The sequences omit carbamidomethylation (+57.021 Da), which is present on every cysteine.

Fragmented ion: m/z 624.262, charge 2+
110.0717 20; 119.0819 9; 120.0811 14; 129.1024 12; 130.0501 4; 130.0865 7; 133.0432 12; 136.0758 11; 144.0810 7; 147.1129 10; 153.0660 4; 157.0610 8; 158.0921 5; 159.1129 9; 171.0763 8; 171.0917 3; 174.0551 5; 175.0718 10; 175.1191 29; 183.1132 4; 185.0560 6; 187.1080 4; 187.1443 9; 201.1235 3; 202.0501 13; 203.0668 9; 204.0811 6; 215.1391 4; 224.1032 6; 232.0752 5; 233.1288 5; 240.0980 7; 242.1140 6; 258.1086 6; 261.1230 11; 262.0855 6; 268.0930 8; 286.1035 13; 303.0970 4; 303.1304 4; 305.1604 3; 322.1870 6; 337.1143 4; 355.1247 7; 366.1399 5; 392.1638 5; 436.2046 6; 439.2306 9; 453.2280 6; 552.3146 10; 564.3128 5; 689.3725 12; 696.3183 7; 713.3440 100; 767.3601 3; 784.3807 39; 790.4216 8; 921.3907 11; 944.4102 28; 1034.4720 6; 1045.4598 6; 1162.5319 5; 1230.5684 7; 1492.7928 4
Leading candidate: DSTCAPYMFR 0.99
PTMs: only the fixed ones
Formula: C53H78N14O17S2
Intensity explained: 56%
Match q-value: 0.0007
Measured neutral mass: 1246.509 Da
Peak labels: immonium F at 120.0811; immonium C(cam) at 133.0432; immonium Y at 136.0758; y_1-NH3+ at 158.0921; a_2+ at 175.0718; y_1+ at 175.1191; b_2-H2O+ at 185.0560; b_2+ at 203.0668; int. CA-CO at 204.0811; int. CA at 232.0752; int. PY-CO at 233.1288; int. PY at 261.1230; int. TC at 262.0855; b_3-H2O+ at 286.1035; y_2-NH3+ at 305.1604; y_2+ at 322.1870; int. PYM at 392.1638; y_3-NH3+ at 436.2046; y_3+ at 453.2280; y_5-NH3+ at 696.3183; y_5+ at 713.3440; y_6-NH3+ at 767.3601; y_6+ at 784.3807; y_7+ at 944.4102; y_8+ at 1045.4598

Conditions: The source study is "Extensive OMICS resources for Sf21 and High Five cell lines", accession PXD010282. Species listed for the study: Spodoptera frugiperda and Trichoplusia ni. The digestion used trypsin. These are deconvoluted peaks, so an ion of higher charge, the precursor included, can appear at its 1+ m/z.